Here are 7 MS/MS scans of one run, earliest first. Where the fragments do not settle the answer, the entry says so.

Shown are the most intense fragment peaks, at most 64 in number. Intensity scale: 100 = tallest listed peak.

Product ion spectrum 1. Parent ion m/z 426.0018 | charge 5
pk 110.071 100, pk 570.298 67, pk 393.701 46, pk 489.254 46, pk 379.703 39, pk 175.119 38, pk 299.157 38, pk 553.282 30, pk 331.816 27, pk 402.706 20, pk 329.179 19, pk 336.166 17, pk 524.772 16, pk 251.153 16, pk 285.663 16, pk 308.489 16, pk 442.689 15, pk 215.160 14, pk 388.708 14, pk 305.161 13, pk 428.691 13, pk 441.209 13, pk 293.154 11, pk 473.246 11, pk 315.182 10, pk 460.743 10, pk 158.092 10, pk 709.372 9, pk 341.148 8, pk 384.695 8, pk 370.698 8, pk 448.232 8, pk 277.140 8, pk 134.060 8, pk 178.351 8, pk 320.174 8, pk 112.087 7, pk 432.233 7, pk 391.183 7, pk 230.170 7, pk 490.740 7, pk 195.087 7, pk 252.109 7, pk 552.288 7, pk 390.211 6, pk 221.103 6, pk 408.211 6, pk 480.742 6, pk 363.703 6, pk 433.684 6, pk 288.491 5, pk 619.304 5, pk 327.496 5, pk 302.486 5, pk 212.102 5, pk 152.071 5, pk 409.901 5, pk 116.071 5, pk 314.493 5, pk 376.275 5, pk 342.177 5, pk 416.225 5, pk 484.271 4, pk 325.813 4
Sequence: [TMT6plex]-RDS[Phospho]SEHGAGGHRPGGPSR
How sure: 0.80
Next best: [TMT6plex]-RDSS[Phospho]EHGAGGHRPGGPSR 0.20
Too few site-determining ions to place the modification firmly.
Observed mass: 2124.973 Da
Labelled peaks (top candidate):
110.071 imm. H
112.087 imm. R-NH3
158.092 y1-NH3
175.119 y1
195.087 int HG
212.102 int PGG
230.170 tag ion
251.153 b2(2+)
252.109 int GGH
277.140 y6-NH3(2+)
285.663 b3-H3PO4(2+)
288.491 y8(3+)
329.179 b4-H3PO4(2+)
341.148 b6(3+)
342.177 y3-NH3
363.703 y7(2+)
393.701 b5-H3PO4(2+)
408.211 int GGHR
416.225 y4
432.233 y8(2+)
433.684 b5-H2O(2+)
442.689 b5(2+)
460.743 y9(2+)
473.246 y5
480.742 y10-NH3(2+)
484.271 b2-NH3
489.254 y10(2+)
490.740 b7-H3PO4(2+)
524.772 y11(2+)
552.288 y6-H2O
553.282 y12(2+)
570.298 y6
709.372 y7-NH3

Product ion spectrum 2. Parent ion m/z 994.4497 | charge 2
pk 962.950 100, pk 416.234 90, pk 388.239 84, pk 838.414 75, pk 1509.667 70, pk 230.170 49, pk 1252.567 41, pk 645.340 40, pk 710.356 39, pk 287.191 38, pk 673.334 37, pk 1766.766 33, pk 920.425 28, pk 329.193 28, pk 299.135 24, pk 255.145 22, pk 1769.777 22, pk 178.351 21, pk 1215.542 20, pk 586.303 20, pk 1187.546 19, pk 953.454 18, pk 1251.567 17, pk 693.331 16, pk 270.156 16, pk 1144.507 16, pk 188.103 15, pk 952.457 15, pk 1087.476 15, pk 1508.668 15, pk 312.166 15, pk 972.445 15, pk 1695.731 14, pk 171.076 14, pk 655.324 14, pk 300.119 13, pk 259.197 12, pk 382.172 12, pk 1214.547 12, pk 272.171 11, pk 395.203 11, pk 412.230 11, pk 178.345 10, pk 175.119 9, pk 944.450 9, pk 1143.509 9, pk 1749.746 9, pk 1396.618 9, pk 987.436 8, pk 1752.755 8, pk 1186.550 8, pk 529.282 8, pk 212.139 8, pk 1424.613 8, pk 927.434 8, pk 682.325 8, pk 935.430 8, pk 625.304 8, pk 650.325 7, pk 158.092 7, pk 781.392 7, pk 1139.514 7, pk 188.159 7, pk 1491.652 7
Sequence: [TMT6plex]-GEP[Oxidation]GSP[Oxidation]GENGAP[Oxidation]GQM[Oxidation]GPR
How sure: 0.75
Observed mass: 1986.885 Da
Labelled peaks:
158.092 y1-NH3
175.119 y1
230.170 tag ion
255.145 y2-NH3
259.197 a1
272.171 y2
287.191 b1
299.135 int P[Oxidation]GQ
300.119 int EP[Oxidation]G
312.166 y3-NH3
329.193 y3
388.239 a2
412.230 y4-CH4SO
416.234 b2
529.282 b3
586.303 b4
645.340 a5
655.324 b5-H2O
673.334 b5
710.356 y7-CH4SO
781.392 y8-CH4SO
838.414 y9-CH4SO
944.450 a8
952.457 y10-CH4SO
953.454 y10-CH4SO M+1
972.445 b8
1143.509 b10
1186.550 a11
1214.547 b11
1251.567 y13-CH4SO
1508.668 y16-CH4SO

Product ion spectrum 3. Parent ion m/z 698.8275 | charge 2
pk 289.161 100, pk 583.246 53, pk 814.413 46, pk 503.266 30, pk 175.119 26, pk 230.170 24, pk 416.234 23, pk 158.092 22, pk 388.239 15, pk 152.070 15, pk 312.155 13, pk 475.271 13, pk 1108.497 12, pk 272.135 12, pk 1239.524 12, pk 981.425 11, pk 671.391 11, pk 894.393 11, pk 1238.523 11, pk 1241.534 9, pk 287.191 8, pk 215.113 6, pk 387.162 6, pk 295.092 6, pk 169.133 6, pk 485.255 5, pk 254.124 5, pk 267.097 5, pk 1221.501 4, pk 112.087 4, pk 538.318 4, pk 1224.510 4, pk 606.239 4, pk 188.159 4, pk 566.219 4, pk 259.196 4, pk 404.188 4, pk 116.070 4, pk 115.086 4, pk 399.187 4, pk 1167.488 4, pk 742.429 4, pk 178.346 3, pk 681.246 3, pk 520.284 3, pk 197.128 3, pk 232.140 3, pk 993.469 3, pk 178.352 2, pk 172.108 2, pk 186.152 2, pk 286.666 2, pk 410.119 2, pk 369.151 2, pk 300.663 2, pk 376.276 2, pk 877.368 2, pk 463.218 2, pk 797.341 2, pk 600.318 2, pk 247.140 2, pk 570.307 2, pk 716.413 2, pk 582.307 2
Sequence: not identified
Observed mass: 1395.640 Da

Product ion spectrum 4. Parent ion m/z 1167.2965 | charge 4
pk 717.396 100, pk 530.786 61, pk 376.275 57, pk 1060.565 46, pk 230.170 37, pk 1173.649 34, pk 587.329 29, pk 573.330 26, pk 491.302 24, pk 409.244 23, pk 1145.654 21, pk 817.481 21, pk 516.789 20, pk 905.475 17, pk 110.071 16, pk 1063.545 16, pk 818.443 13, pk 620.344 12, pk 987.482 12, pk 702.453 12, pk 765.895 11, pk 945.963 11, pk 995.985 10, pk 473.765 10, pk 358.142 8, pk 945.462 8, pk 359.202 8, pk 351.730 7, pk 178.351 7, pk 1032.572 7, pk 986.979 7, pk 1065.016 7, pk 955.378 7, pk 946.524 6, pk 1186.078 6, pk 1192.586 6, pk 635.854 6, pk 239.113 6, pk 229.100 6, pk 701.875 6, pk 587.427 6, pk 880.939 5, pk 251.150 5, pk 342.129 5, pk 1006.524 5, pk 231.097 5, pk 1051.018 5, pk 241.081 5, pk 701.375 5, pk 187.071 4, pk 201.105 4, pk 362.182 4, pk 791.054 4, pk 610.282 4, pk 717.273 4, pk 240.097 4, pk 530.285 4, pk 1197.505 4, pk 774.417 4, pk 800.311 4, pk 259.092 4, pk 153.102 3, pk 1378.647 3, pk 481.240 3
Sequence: [TMT6plex]-K[TMT6plex]DDENIPMETEETHLEETTESQQNGEEGTSTPEDK[TMT6plex] isolated at M+1
How sure: 0.75
Next best: [TMT6plex]-K[TMT6plex]DDENIPMETEETHLEETTESQQN[Deamidated]GEEGTSTPEDK[TMT6plex] 0.20
Deamidation and a 13C precursor both add about 1 Da.
Observed mass: 4665.157 Da (M+1 peak)
Labelled peaks (top candidate):
110.071 imm. H
187.071 int GE
201.105 int PM-CO
229.100 int PM
230.170 tag ion
231.097 int ET
239.113 int TH
241.081 int EE-H2O
251.150 int HL
259.092 int EE
342.129 int PED
351.730 b2(2+)
358.142 int PME
359.202 y4(2+)
376.275 y1
409.244 b3(2+)
473.765 b4(2+)
481.240 int ETHL
491.302 y2
530.786 b5(2+)
587.329 b6(2+)
587.427 b1
620.344 y3
635.854 b7(2+)
701.375 b8(2+)
701.875 b8(2+) M+1
702.453 b2
717.273 int PMETEE
717.396 y4
765.895 b9(2+)
817.481 b3
818.443 y5
880.939 b11(2+)
905.475 y6
945.462 b12(2+)
945.963 b12(2+) M+1
946.524 b4
986.979 b13-H2O(2+)
987.482 b13-NH3(2+)
995.985 b13(2+)
1006.524 y7
1032.572 a5
1060.565 b5
1063.545 y8
1145.654 a6
1173.649 b6
1192.586 y9
1378.647 y11

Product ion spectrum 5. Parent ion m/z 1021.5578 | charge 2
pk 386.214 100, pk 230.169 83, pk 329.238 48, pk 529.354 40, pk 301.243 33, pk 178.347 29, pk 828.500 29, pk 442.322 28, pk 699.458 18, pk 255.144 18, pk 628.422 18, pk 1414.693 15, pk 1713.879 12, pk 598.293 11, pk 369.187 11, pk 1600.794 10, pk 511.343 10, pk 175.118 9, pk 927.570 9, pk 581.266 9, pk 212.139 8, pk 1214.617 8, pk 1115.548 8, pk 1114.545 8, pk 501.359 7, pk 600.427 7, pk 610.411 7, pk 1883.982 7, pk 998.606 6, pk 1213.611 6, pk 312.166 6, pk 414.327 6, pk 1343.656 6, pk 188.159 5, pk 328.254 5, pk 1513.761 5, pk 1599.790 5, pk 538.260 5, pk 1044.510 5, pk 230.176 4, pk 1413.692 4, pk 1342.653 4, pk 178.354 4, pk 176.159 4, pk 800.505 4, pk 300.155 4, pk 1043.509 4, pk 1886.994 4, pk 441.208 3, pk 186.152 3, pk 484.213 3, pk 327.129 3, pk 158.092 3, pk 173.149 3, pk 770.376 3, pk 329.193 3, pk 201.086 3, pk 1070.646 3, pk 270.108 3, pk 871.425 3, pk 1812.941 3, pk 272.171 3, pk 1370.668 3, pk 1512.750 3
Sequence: [TMT6plex]-VLSVAEVAATTATPDGGPR isolated at M+1
How sure: 0.99
Modifications: a TMT 6/10/11-plex tag on the N-terminus
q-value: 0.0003
Observed mass: 2041.101 Da (M+1 peak)
Stretches of unproven order: A9-T10, A12-T13, P14-D15
Labelled peaks:
158.092 y1-NH3
175.118 y1
201.086 int AE
230.169 tag ion
255.144 y2-NH3
270.108 int PDG
272.171 y2
300.155 int VAE
301.243 a1
312.166 y3-NH3
327.129 int PDGG
329.193 y3
329.238 b1
369.187 y4-NH3
386.214 y4
414.327 a2
442.322 b2
484.213 y5-NH3
501.359 a3
511.343 b3-H2O
529.354 b3
581.266 y6-NH3
598.293 y6
600.427 a4
610.411 b4-H2O
628.422 b4
699.458 b5
770.376 y8
800.505 a6
828.500 b6
871.425 y9
927.570 b7
998.606 b8
1043.509 y11
1044.510 y11 M+1
1114.545 y12
1115.548 y12 M+1
1213.611 y13
1214.617 y13 M+1
1342.653 y14
1343.656 y14 M+1
1413.692 y15
1414.693 y15 M+1
1512.750 y16
1513.761 y16 M+1
1599.790 y17
1600.794 y17 M+1

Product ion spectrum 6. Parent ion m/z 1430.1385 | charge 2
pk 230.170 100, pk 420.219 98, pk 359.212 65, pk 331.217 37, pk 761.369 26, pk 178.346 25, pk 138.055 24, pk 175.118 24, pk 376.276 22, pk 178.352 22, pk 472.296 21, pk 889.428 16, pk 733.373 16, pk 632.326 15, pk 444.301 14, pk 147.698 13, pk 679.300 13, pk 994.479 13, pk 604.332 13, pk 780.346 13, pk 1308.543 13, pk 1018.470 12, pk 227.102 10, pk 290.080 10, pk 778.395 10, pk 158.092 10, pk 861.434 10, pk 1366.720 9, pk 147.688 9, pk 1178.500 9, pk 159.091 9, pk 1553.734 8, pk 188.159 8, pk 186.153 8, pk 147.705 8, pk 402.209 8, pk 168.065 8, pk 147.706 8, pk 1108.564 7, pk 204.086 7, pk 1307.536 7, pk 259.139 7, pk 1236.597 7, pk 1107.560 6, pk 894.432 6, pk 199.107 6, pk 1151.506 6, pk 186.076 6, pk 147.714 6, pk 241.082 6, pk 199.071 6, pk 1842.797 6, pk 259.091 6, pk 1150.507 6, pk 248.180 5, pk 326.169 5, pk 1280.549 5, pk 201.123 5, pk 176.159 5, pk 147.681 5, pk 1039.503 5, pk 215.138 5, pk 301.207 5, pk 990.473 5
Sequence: [TMT6plex]-ELC[Carbamidomethyl]EQEC[Carbamidomethyl]EWEEITITGSDGSTR isolated at M+1
How sure: 0.99
Modifications: a TMT 6/10/11-plex tag on the N-terminus, carbamidomethylation on C3 and carbamidomethylation on C7
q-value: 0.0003
Observed mass: 2858.262 Da (M+1 peak)
Stretches of unproven order: W9-E10, T13-I14, G16-D18, G19-T21
Labelled peaks:
158.092 y1-NH3
159.091 imm. W
175.118 y1
215.138 int IT
230.170 tag ion
241.082 int EE-H2O
259.091 int EE
259.139 y2-NH3
290.080 int C[Carbamidomethyl]E
331.217 a1
359.212 b1
402.209 y4-H2O
420.219 y4
444.301 a2
472.296 b2
604.332 a3
632.326 b3
679.300 y7
733.373 a4
761.369 b4
780.346 y8
861.434 a5
889.428 b5
990.473 a6
994.479 y10
1018.470 b6
1107.560 y11
1108.564 y11 M+1
1150.507 a7
1151.506 a7 M+1
1178.500 b7
1236.597 y12
1307.536 b8
1308.543 b8 M+1

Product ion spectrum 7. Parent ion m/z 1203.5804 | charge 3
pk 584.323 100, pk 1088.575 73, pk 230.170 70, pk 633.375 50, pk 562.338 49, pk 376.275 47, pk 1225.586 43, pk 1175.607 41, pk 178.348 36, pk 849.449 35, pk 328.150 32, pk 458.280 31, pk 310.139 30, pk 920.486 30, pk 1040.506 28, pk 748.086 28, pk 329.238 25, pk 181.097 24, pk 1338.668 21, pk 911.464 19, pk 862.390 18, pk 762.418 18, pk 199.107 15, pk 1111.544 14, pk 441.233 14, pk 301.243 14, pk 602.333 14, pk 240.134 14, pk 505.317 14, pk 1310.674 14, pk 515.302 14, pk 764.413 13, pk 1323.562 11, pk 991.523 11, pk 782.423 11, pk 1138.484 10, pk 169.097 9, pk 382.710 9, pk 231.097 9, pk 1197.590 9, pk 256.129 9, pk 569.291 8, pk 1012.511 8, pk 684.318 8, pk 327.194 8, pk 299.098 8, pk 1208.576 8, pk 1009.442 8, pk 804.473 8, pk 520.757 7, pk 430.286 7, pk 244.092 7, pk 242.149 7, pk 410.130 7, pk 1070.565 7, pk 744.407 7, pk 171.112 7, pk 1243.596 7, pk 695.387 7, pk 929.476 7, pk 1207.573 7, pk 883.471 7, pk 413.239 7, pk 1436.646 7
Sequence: [TMT6plex]-VEGS[Phospho]PTEEANLPTELQDNSLSPAASEAGEK[TMT6plex]
How sure: 0.85
Next best: [TMT6plex]-VEGSPT[Phospho]EEANLPTELQDNSLSPAASEAGEK[TMT6plex] 0.10
Too few site-determining ions to place the modification firmly.
Modifications: a TMT 6/10/11-plex tag on the N-terminus, phosphorylation on S4 and a TMT 6/10/11-plex tag on K30
Observed mass: 3607.719 Da
Stretches of unproven order: S4-E7, A9-N10, P12-L20
Labelled peaks (top candidate):
169.097 int PA
171.112 int PT-CO
181.097 int PT-H2O
199.107 int PT
230.170 tag ion
231.097 int TE
240.134 int PAA
242.149 int LQ
244.092 int QD
256.129 int SPA
301.243 a1
310.139 int PTE-H2O
328.150 int PTE
329.238 b1
376.275 y1
430.286 a2
441.233 int LPTE
458.280 b2
505.317 y2
515.302 b3
562.338 y3
569.291 int PTELQ
584.323 b4-H3PO4
633.375 y4
684.318 int PTELQD
744.407 y5-H2O
762.418 y5
782.423 b6-H3PO4
849.449 y6
862.390 b6-H2O
911.464 b7-H3PO4
920.486 y7
991.523 y8
1009.442 b7
1040.506 b8-H3PO4
1070.565 y9-H2O
1088.575 y9
1111.544 b9-H3PO4
1138.484 b8
1175.607 y10
1225.586 b10-H3PO4
1323.562 b10
1338.668 b11-H3PO4
1436.646 b11

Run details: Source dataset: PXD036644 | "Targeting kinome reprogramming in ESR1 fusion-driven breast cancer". The study's record names Homo sapiens and Mus musculus. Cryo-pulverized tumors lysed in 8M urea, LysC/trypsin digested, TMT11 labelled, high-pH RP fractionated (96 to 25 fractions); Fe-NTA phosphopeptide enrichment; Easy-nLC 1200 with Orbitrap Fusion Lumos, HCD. Sample conditions: material: patient-derived xenograft tumor; clinical group: ER-positive breast cancer; fraction: 04. Digest: trypsin. The experiment used HCD for fragmentation.